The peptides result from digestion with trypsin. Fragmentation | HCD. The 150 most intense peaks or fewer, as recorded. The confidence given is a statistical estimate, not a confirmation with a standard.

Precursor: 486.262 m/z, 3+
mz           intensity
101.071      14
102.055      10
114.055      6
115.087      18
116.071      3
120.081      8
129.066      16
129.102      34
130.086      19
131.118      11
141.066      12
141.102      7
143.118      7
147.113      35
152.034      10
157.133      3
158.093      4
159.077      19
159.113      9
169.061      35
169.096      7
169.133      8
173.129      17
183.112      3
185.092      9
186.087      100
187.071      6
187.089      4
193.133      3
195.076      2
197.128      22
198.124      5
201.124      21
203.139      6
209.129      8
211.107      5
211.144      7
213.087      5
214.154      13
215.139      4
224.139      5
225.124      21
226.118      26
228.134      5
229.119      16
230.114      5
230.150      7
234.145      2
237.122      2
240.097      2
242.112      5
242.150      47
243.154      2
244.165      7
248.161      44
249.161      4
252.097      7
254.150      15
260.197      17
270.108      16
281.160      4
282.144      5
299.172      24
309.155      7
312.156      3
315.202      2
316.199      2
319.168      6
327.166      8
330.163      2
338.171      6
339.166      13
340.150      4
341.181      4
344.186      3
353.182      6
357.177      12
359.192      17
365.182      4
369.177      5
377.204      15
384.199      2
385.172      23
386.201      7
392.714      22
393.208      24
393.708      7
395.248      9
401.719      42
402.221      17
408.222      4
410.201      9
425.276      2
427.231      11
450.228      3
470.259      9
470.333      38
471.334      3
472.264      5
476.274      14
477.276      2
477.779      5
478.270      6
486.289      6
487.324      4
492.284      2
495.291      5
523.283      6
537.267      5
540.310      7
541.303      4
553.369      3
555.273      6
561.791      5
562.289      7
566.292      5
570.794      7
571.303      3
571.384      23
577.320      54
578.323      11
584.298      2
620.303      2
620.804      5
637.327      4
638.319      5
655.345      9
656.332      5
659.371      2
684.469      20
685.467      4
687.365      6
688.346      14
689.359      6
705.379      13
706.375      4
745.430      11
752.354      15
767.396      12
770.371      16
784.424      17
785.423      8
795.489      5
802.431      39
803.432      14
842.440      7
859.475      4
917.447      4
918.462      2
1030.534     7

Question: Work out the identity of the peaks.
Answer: 101.071 is immonium Q; 102.055 is immonium E; 116.071 is y2-NH3++; 129.102 is y1-H2O; 130.086 is y1-NH3; 147.113 is y1; 158.093 is a2; 169.061 is b2-NH3; 173.129 is int(TV-CO); 183.112 is int(TV-H2O); 185.092 is int(DP-CO); 186.087 is b2; 187.089 is b2 M+1; 198.124 is int(PQ-CO); 201.124 is int(TV); 213.087 is int(DP); 214.154 is int(QI-CO); 226.118 is int(PQ); 229.119 is int(LD); 230.114 is int(QT); 230.150 is y2-H2O; 242.150 is int(QI); 243.154 is int(QI) M+1; 248.161 is y2; 249.161 is y2 M+1; 281.160 is b3-H2O; 282.144 is b3-NH3; 299.172 is b3; 309.155 is int(PQT-H2O); 312.156 is int(TVE-H2O); 327.166 is int(PQT); 330.163 is int(TVE); 344.186 is y6-H2O++; 357.177 is int(QLD); 359.192 is y3-H2O; 377.204 is y3; 392.714 is y7-H2O++; 393.208 is y7-NH3++; 393.708 is y7-NH3++ M+1; 401.719 is y7++; 402.221 is y7++ M+1; 410.201 is b4-NH3; 427.231 is b4; 450.228 is y8-H2O++; 470.259 is int(IQLD); 476.274 is y4; 477.276 is y4 M+1; 523.283 is b5-NH3; 540.310 is b5; 570.794 is y10-H2O++; 577.320 is y5; 578.323 is y5 M+1; 637.327 is b6-H2O; 638.319 is b6-NH3; 655.345 is b6; 687.365 is y6-H2O; 688.346 is y6-NH3; 705.379 is y6; 784.424 is y7-H2O; 785.423 is y7-H2O M+1; 802.431 is y7; 803.432 is y7 M+1; 1030.534 is y9

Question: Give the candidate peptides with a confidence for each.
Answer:
1) GQIQLDPQTVETK (prob. 0.99)

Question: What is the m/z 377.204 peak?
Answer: m/z 377.204: y3, the last 3 residues (ETK), charge 1+.